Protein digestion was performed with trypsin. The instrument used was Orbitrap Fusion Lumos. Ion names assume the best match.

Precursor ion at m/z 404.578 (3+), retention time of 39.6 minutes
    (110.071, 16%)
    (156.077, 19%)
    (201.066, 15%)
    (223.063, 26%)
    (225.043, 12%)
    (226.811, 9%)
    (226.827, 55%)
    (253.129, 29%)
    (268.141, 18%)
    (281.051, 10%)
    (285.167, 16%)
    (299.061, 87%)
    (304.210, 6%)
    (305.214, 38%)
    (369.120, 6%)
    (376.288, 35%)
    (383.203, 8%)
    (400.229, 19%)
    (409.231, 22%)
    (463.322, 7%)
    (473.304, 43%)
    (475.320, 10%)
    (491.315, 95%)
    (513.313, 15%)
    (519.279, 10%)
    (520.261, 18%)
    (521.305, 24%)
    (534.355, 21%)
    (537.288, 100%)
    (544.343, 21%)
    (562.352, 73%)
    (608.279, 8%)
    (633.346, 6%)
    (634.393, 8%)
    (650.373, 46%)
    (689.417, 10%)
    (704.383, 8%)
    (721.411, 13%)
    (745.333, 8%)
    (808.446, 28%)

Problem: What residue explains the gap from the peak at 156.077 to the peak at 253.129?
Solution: The observed gap, 97.052, agrees with the residue mass of proline (P), 97.053.

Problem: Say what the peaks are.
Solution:
ion	m/z
y1 +H	156.077
y2 +P	253.129
y3 +R	409.231
y4 +Q	537.288
y5 +L	650.373
y6 +A	721.411
y7 +S	808.446
b2 +[TMTpro]-VS	491.315
b3 +A	562.352
y4-H2O	519.279
y4-NH3	520.261
y5-NH3	633.346
y6-NH3	704.383
b2-H2O	473.304
b3-H2O	544.343
a1	376.288
a2	463.322
a3	534.355
int(QR)	285.167
immonium H	110.071
tag ion	305.214

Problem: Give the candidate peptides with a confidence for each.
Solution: [TMTpro]-VSALQRPH
Confidence in the match: 99%
Competing matches: n/a

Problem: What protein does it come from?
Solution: carbonic anhydrase (Bd1735, Q6MMA1), residues 181 to 188.

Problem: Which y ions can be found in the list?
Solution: y1, y2, y3, y4, y5, y6 and y7.